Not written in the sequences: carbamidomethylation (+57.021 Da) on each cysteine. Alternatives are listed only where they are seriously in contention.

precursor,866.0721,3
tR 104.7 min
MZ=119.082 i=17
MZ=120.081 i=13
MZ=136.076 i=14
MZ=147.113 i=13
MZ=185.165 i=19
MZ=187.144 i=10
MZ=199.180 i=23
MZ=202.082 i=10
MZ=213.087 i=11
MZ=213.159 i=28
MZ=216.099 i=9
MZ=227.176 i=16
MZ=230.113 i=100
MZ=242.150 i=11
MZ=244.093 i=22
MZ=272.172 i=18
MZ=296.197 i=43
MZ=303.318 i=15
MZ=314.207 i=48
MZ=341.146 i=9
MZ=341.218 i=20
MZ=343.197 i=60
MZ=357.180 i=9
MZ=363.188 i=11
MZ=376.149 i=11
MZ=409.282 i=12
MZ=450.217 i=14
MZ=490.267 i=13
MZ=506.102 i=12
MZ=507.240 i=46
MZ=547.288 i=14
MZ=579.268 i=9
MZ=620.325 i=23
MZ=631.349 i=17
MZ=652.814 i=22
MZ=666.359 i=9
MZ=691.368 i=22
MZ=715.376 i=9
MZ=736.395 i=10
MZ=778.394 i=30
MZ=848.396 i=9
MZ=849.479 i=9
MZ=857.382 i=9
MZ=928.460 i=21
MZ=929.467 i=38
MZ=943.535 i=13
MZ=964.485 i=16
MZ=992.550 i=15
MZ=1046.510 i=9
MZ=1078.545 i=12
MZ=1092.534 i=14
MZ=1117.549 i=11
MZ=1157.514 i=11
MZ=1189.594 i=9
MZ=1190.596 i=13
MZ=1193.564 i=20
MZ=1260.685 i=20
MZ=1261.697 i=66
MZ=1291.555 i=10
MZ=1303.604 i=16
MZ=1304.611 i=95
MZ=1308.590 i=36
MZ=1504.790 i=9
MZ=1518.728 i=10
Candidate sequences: {"TQLFGPADGSNSLDDNVSSALGSTDK": "99%"}
PTMs: none
Theoretical neutral mass: 2595.1936 Da
Neutral mass: 2595.194 Da
Stretches of unproven order: T1-Q2, P6-A7, D8-L13, N16-S18, T24-D25
Fragment ions:
m/z 230.113: b2
m/z 343.197: b3
m/z 507.240: y5
m/z 1308.590: y13
m/z 778.394: y8
m/z 620.325: y6
m/z 244.093: internal ADG
m/z 691.368: y7
m/z 1193.564: y12
m/z 547.288: b5
m/z 450.217: y4
m/z 490.267: b4
m/z 120.081: imm F
m/z 147.113: y1
m/z 1078.545: y11
m/z 1157.514: b12-H2O
m/z 213.087: b2-NH3
m/z 242.150: internal ALG
m/z 363.188: y3
m/z 1291.555: y13-NH3
m/z 341.146: internal GPAD
m/z 715.376: b7
m/z 848.396: y9-NH3

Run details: For digestion, trypsin was used. Fragmentation method: HCD.